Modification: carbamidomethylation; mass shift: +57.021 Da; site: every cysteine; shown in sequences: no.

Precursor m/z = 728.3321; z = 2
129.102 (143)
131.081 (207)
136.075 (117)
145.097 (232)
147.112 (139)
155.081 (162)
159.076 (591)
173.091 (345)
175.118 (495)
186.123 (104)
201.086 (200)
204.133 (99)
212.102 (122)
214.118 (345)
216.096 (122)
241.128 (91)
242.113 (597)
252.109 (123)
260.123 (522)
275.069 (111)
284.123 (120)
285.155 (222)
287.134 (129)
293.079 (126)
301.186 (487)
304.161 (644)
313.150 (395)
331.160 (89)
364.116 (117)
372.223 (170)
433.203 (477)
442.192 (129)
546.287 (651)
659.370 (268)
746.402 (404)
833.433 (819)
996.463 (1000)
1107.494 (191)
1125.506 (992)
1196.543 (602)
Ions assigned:
| m/z | ion |
|---|---|
| 175.12 | y1 |
| 304.16 | y2 |
| 433.20 | y3 |
| 546.29 | y4 |
| 659.37 | y5 |
| 746.40 | y6 |
| 833.43 | y7 |
| 996.46 | y8 |
| 1125.51 | y9 |
| 1196.54 | y10 |
| 159.08 | b2 |
| 260.12 | b3 |
| 331.16 | b4 |
| 287.13 | y2-NH3 |
| 1107.49 | y9-H2O |
| 242.11 | b3-H2O |
| 313.15 | b4-H2O |
| 442.19 | b5-H2O |
| 131.08 | a2 |
| 145.10 | int(TA-CO) |
| 155.08 | int(TA-H2O) |
| 173.09 | int(TA) |
| 201.09 | int(AE) |
| 275.07 | int(EM(diox)-H2O) |
| 293.08 | int(EM(diox)) |
| 364.12 | int(AEM(diox)) |
Peptide call: TGTAEM(diox)SSILEER
Confidence in the match: fairly confident
Lower-ranked matches: none found
Elemental formula: C57H98N16O26S
Calculated monoisotopic mass: 1454.6559 Da
Mass error: -4.3 ppm
Share of listed intensity explained: 81%
Backbone bonds with an ion: 11 of 12
Protein match: ATP synthase F(1) complex subunit alpha, mitochondrial (Atp5f1a, Q03265)
Residues: 46-58
Organism: Mus musculus
Order taken from the database: T1-G2

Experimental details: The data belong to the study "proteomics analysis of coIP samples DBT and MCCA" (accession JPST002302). Organism: Mus musculus. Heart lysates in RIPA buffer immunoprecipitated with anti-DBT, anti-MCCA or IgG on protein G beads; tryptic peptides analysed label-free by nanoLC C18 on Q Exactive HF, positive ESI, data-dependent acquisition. Sample details: genotype: wild type; treatment: IgG control pull-down. Cleavage enzyme: trypsin. Ion dissociation was performed by HCD.